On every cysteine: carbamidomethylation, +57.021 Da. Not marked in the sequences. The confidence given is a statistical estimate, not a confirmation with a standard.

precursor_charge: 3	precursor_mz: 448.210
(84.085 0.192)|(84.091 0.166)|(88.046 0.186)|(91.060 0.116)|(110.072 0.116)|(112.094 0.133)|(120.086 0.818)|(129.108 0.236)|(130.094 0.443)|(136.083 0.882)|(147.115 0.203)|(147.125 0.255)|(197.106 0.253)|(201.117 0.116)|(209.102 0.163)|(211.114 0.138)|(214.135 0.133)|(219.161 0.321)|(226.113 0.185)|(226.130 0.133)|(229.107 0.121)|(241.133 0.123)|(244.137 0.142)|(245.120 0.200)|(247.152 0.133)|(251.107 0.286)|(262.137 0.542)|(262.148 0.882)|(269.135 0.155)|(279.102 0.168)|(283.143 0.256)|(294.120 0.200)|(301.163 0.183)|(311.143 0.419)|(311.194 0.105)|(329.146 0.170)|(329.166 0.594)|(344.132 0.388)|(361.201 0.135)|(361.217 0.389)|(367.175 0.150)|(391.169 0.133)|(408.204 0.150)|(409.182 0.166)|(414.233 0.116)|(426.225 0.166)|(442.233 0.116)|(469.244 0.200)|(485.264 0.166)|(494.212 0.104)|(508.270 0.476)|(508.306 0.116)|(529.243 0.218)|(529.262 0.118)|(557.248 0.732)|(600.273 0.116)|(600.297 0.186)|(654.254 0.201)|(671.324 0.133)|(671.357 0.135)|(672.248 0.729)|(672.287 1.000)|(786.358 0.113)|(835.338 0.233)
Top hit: DGRPMDYFVDK, almost certain
Mods: none
Calculated monoisotopic mass: 1341.6023 Da
Intensity explained: 35%
Protein's organism: Helicobacter pylori
Order not shown by the fragments: D1-R3
Peak annotations:
(84.085 0.192) [?]|(84.091 0.166) [?]|(88.046 0.186) [?]|(91.060 0.116) [?]|(110.072 0.116) [?]|(112.094 0.133) [?]|(120.086 0.818) [?]|(129.108 0.236) [?]|(130.094 0.443) [?]|(136.083 0.882) [?]|(147.115 0.203) [y1]|(147.125 0.255) [?]|(197.106 0.253) [?]|(201.117 0.116) [?]|(209.102 0.163) [?]|(211.114 0.138) [?]|(214.135 0.133) [?]|(219.161 0.321) [?]|(226.113 0.185) [?]|(226.130 0.133) [?]|(229.107 0.121) [?]|(241.133 0.123) [?]|(244.137 0.142) [y2-H2O]|(245.120 0.200) [y2-NH3]|(247.152 0.133) [?]|(251.107 0.286) [?]|(262.137 0.542) [y2]|(262.148 0.882) [?]|(269.135 0.155) [?]|(279.102 0.168) [?]|(283.143 0.256) [?]|(294.120 0.200) [?]|(301.163 0.183) [a3]|(311.143 0.419) [b3-H2O]|(311.194 0.105) [?]|(329.146 0.170) [?]|(329.166 0.594) [b3]|(344.132 0.388) [?]|(361.201 0.135) [y3]|(361.217 0.389) [?]|(367.175 0.150) [?]|(391.169 0.133) [?]|(408.204 0.150) [b4-H2O]|(409.182 0.166) [b4-NH3]|(414.233 0.116) [?]|(426.225 0.166) [b4]|(442.233 0.116) [?]|(469.244 0.200) [?]|(485.264 0.166) [?]|(494.212 0.104) [?]|(508.270 0.476) [y4]|(508.306 0.116) [?]|(529.243 0.218) [?]|(529.262 0.118) [?]|(557.248 0.732) [b5]|(600.273 0.116) [?]|(600.297 0.186) [?]|(654.254 0.201) [b6-H2O]|(671.324 0.133) [y5]|(671.357 0.135) [?]|(672.248 0.729) [?]|(672.287 1.000) [b6]|(786.358 0.113) [y6]|(835.338 0.233) [b7]

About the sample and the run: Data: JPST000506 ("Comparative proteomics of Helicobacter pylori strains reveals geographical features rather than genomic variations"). The protease here was trypsin.